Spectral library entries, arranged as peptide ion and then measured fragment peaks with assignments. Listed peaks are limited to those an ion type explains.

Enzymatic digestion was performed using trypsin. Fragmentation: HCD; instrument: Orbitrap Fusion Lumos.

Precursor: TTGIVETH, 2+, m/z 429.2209
102.05 6 imm(E)
110.07 44 imm(H)
156.08 90 y1
175.11 85 a2
185.09 23 b2-H2O
203.10 42 b2
239.11 12 y2-H2O
242.11 28 b3-H2O
257.12 100 y2
272.16 11 int. TGI
368.16 35 y3-H2O
386.17 34 y3
485.23 78 y4
598.32 19 y5
637.33 13 y6-H2O
655.34 84 y6
Confidence: 99%